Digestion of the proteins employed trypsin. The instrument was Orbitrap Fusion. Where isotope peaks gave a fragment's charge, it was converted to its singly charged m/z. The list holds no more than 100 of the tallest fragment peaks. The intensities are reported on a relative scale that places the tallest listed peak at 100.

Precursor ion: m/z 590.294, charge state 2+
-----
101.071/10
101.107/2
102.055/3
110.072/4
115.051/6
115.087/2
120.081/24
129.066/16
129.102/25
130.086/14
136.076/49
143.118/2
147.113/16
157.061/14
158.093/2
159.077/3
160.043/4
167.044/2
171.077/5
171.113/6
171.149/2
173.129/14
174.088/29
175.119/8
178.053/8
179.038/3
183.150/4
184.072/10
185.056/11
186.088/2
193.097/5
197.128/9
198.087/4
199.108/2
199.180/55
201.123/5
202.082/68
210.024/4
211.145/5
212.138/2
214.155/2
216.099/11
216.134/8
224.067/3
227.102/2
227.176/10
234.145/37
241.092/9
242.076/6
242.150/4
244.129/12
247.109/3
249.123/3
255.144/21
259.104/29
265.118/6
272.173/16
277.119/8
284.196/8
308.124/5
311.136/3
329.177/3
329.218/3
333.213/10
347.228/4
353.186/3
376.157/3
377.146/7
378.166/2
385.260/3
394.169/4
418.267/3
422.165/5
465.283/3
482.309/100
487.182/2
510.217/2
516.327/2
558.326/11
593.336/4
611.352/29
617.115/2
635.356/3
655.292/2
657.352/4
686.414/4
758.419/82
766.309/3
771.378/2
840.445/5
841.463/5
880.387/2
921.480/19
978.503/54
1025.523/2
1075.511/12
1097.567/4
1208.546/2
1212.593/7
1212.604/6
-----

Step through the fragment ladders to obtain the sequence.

Precursor (2+) at m/z 590.294: neutral mass 1178.573 Da.

Here is the y series, read from the C-terminus and starting from water plus a proton (19.018):
y1 175.119: +156.101 = R
y2 272.173: +97.054 = P
y3 385.260: +113.087 = L/I
y4 482.309: +97.049 = P
y5 611.352: +129.043 = E
y6 758.419: +147.067 = F
y7 921.480: +163.061 = Y
y8 978.503: +57.023 = G
The whole peptide (MH+) lies 201.08 above the last y ion, matching possibly N + S

b series read N-terminus first; origin at a proton (1.007):
b2 202.082: +201.075 = possibly N + S
b3 259.104: +57.022 = G
b4 422.165: +163.061 = Y

Sequence with mass gaps: [201.075]GYFEPLPR. I and L are not distinguished.

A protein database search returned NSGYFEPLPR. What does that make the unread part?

201.075: NS, 201.075 by calculation
The peptide's calculated mass is 1178.572 Da.

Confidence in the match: 0.99
Assigned peaks: 175.119 -> y1 +R, 272.173 -> y2 +P, 385.260 -> y3 +L, 482.309 -> y4 +P, 611.352 -> y5 +E, 758.419 -> y6 +F, 921.480 -> y7 +Y, 978.503 -> y8 +G, 202.082 -> b2 +NS, 259.104 -> b3 +G, 422.165 -> b4 +Y, 158.093 -> y1-NH3, 255.144 -> y2-NH3, 465.283 -> y4-NH3, 593.336 -> y5-H2O, 184.072 -> b2-H2O, 185.056 -> b2-NH3, 241.092 -> b3-H2O, 242.076 -> b3-NH3, 174.088 -> a2, 394.169 -> a4, 183.150 -> internal PL-CO, 199.108 -> internal EP-CO, 211.145 -> internal PL, 227.102 -> internal EP, 249.123 -> internal FE-CO, 277.119 -> internal FE, 308.124 -> internal SGY, 102.055 -> immonium E, 120.081 -> immonium F, 136.076 -> immonium Y